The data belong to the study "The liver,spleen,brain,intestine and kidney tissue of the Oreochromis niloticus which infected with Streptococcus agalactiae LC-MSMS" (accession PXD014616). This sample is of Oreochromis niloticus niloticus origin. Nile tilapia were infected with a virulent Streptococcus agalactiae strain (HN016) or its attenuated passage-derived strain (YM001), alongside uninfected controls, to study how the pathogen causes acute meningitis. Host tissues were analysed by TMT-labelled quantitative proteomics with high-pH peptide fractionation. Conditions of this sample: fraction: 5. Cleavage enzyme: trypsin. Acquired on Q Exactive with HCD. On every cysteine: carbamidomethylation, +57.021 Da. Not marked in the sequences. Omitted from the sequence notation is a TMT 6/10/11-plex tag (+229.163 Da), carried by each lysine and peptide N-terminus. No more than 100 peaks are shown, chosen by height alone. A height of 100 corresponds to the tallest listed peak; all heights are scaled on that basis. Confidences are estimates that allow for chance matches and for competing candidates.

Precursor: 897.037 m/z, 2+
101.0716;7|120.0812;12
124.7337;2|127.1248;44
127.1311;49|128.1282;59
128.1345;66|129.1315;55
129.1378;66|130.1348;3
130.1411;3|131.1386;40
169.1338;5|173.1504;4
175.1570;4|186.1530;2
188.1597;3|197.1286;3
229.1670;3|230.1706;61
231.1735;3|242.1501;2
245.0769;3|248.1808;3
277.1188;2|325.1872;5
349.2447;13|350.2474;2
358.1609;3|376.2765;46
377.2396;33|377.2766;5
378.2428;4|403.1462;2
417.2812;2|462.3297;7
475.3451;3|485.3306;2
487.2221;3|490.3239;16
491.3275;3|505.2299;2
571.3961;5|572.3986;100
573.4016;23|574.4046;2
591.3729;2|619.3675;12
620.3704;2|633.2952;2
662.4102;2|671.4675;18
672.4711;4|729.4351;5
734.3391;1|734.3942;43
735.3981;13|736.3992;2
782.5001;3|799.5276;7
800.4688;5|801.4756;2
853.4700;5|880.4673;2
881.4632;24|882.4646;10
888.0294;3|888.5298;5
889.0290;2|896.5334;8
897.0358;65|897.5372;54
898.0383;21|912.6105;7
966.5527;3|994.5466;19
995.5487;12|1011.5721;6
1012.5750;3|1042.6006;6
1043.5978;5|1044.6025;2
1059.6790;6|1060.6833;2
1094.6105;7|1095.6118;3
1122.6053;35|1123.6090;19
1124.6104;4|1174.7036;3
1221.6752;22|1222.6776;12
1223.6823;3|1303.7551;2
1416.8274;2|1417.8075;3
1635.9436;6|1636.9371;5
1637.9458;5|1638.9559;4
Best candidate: FIEDFLQVPVK - 0.99
Explained intensity: 92%; Source protein: Adenylosuccinate synthetase (adssl, A0A669DXK1); Precursor neutral mass: 1792.059 Da
Fragment ions: 101.0716 immonium Q, 120.0812 immonium F, 127.1248 reporter, 127.1311 reporter, 128.1282 reporter, 128.1345 reporter, 129.1315 reporter, 129.1378 reporter, 130.1348 reporter, 130.1411 reporter, 131.1386 reporter, 169.1338 int(VP-CO), 197.1286 int(VP), 230.1706 cleaved tag, 231.1735 cleaved tag+i, 242.1501 int(LQ), 245.0769 int(ED), 325.1872 int(QVP), 349.2447 a1, 350.2474 a1+i, 358.1609 int(IED), 376.2765 y1, 377.2396 b1, 377.2766 y1+i, 378.2428 b1+i, 462.3297 a2, 475.3451 y2, 490.3239 b2, 491.3275 b2+i, 505.2299 int(IEDF), 572.3986 y3, 573.4016 y3+i, 574.4046 y3+2i, 591.3729 a3, 619.3675 b3, 620.3704 b3+i, 671.4675 y4, 672.4711 y4+i, 734.3942 b4, 735.3981 b4+i, 736.3992 b4+2i, 782.5001 y5-NH3, 799.5276 y5, 853.4700 a5, 881.4632 b5, 882.4646 b5+i, 888.0294 p-H2O^2, 888.5298 p-NH3^2, 889.0290 p-NH3^2+i, 897.0358 p^2, 897.5372 p^2+i, 898.0383 p^2+2i, 912.6105 y6, 966.5527 a6, 994.5466 b6, 995.5487 b6+i, 1059.6790 y7, 1060.6833 y7+i, 1094.6105 a7, 1095.6118 a7+i, 1122.6053 b7, 1123.6090 b7+i, 1124.6104 b7+2i, 1174.7036 y8, 1221.6752 b8, 1222.6776 b8+i, 1223.6823 b8+2i, 1303.7551 y9, 1416.8274 y10, 1417.8075 b10